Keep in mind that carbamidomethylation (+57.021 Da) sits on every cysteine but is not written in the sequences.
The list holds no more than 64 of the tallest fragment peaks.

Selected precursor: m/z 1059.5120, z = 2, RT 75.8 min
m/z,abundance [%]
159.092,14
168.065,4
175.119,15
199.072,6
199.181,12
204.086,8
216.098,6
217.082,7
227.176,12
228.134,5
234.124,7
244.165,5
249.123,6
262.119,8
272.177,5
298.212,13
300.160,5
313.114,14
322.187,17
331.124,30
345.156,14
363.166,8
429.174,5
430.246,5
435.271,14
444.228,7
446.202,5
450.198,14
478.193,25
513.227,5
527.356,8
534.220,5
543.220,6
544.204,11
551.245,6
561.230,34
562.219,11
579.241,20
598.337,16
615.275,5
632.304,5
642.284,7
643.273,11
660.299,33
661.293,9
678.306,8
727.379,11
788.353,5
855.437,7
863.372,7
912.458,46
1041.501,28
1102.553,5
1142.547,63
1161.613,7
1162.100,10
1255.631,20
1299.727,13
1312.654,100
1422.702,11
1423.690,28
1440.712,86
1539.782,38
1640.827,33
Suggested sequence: DTNFTVQGLTEGQEYLFR (high)
Modified residues: none
Formula: C94H140N24O32
Explained intensity: 79%
Bond coverage: 16 of 17
Taxon: Psylliodes chrysocephalus
Observed mass: 2117.009 Da
Assignments: [(1312.654, "y11"), (1440.712, "y12"), (1142.547, "y9"), (912.458, "y7"), (1539.782, "y13"), (561.230, "b5-H2O"), (1640.827, "y14"), (660.299, "b6-H2O"), (331.124, "b3"), (1423.690, "y12-NH3"), (1041.501, "y8"), (478.193, "b4"), (1255.631, "y10"), (579.241, "b5"), (322.187, "y2"), (598.337, "y4"), (175.119, "y1"), (313.114, "b3-H2O"), (345.156, "TNF-H2O internal"), (435.271, "y3"), (450.198, "a4"), (562.219, "b5-NH3"), (1422.702, "y12-H2O"), (727.379, "y5"), (678.306, "b6"), (363.166, "TNF internal"), (262.119, "NF internal"), (234.124, "NF-CO internal"), (217.082, "b2"), (855.437, "y6"), (199.072, "b2-H2O"), (216.098, "TN internal"), (551.245, "a5"), (249.123, "FT internal"), (228.134, "VQ internal"), (788.353, "b7-H2O")]

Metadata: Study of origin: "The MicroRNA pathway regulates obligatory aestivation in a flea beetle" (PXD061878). Sample organism: Psylliodes chrysocephalus. Experimental condition: material: whole body, adult females (pool of 4). The digestion used trypsin. Setup: Q Exactive, HCD.